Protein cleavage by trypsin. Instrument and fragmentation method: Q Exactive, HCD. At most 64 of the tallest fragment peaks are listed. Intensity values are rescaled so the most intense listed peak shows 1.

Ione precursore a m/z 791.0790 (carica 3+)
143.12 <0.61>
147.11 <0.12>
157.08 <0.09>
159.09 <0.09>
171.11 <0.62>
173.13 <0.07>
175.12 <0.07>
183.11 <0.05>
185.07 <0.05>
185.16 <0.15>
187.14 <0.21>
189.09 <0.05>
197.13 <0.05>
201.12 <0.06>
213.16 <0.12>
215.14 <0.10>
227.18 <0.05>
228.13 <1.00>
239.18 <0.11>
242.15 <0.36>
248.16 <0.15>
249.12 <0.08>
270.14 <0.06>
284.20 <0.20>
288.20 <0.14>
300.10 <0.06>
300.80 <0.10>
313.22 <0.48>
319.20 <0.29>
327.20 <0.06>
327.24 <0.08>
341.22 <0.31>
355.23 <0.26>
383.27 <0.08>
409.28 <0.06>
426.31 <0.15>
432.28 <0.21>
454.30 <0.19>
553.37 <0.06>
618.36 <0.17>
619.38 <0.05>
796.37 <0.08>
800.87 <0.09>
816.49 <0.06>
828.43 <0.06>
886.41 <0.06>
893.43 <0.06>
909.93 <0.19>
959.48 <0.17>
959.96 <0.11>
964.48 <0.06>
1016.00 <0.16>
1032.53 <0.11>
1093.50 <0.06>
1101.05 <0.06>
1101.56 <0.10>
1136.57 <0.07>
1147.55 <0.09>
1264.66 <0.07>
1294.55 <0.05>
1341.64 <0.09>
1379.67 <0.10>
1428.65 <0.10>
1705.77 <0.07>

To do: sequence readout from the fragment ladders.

Precursor m/z = 791.0790, charge = 3+, neutral mass = 2370.215 Da.

The y-ion series, read from the C-terminus, with a start of 19.018 (water plus a proton):
y1 147.11: +128.09 = K
y2 248.16: +101.05 = T
y3 319.20: +71.04 = A
y4 432.28: +113.08 = L/I
y5 618.36: +186.08 = W
y? 1032.53: +414.17 = a gap (residues unknown)
y? 1147.55: +115.02 = D
y? 1341.64: +194.09 = H(+57.02)
y? 1428.65: +87.01 = S
y? 1705.77: +277.12 = a gap that may be N + Y (this step gives no order)
Spacing between the final y ion and MH+: 665.45 = a gap (residues unknown)

Stepping through the b ions from the N-terminus, beginning from a proton (1.007):
b2 171.11: +170.10 = a gap that may be A + V, or G + L/I (this step gives no order)
b3 228.13: +57.02 = G
b4 341.22: +113.09 = L/I
b5 454.30: +113.08 = L/I
b6 553.37: +99.07 = V

The complement of y 1705.77 lies 113.09 from b 553.37: L/I

Partial sequence: [170.10]GLLVL[277.12]SH[Carbamidomethyl]D[414.17]WLATK. L stands for leucine or isoleucine, which have the same mass.

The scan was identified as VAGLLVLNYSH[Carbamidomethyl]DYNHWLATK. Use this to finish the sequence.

Gap 170.10 -> VA (170.106)
Gap 277.12 -> NY (277.106)
Gap 414.17 -> YNH (414.165)
Its calculated mass is 2370.212 Da, and the precursor gives 2370.215.

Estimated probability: 0.90
Labelled peaks: a2 = 143.12 | y1 = 147.11 | immonium W = 159.09 | b2 = 171.11 | int(LV-CO) = 185.16 | int(LV) = 213.16 | int(LL) = 227.18 | b3 = 228.13 | int(AGL) = 242.15 | y2 = 248.16 | int(GLL) = 284.20 | a4 = 313.22 | y3 = 319.20 | int(VLN) = 327.20 | b4 = 341.22 | int(AGLL) = 355.23 | int(GLLV) = 383.27 | a5 = 426.31 | y4 = 432.28 | b5 = 454.30 | b6 = 553.37 | y5 = 618.36 | y12 2+ = 796.37 | y14 2+ = 909.93 | y15 2+ = 959.48 | y16 2+ = 1016.00 | y8 = 1032.53 | y18 2+ = 1101.05 | y18 2+ isotope = 1101.56 | y19 2+ = 1136.57 | y9 = 1147.55 | y10 = 1341.64 | y11 = 1428.65 | y13 = 1705.77